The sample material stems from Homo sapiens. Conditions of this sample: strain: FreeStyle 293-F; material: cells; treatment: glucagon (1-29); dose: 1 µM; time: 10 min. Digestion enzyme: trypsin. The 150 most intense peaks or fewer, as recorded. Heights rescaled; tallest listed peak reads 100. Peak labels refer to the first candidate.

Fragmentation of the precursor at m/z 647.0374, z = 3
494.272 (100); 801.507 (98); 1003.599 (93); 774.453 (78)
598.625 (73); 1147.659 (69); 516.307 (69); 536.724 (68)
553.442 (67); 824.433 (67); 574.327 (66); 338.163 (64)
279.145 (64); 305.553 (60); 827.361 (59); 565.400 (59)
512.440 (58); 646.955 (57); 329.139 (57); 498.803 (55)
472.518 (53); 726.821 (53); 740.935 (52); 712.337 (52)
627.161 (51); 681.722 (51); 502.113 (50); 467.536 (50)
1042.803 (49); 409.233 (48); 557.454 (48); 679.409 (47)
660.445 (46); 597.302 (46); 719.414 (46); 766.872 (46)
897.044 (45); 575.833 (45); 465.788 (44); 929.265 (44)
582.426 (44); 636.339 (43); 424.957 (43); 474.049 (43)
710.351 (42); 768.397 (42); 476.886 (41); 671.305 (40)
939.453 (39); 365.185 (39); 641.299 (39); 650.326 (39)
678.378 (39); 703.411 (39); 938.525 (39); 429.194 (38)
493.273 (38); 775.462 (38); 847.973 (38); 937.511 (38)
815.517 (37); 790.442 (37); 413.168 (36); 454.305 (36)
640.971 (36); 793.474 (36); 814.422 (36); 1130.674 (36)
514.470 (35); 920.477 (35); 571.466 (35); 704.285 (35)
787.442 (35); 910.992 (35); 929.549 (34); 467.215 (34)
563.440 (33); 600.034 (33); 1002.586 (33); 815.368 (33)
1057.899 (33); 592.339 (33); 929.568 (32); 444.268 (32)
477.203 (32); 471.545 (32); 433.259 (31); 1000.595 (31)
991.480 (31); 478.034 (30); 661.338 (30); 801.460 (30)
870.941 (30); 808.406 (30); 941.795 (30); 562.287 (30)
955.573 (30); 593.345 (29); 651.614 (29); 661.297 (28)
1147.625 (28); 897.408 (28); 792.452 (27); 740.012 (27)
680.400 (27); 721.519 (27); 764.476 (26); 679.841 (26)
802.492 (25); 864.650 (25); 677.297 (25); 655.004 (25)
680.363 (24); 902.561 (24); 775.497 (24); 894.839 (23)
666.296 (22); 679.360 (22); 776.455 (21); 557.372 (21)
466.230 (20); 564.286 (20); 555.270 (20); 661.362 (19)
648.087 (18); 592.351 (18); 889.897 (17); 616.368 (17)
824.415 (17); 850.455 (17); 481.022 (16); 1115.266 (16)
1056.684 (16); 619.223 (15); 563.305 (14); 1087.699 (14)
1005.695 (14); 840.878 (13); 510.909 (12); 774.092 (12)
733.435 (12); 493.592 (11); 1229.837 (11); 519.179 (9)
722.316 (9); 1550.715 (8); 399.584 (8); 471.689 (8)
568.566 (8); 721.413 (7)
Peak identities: y5 (597.302); y7 (824.433); y8 (937.511); y10 (1147.659); y10++ (574.327); b4 (493.273); b5 (592.339); b7 (792.452); b9 (1002.586); y8-NH3 (920.477); b6-H2O (661.362); b7-H2O (774.453); b7-H2O M+1 (775.462)
Best hit: EHLLVSIPLLINHLQAE
Reliability: speculative, 30%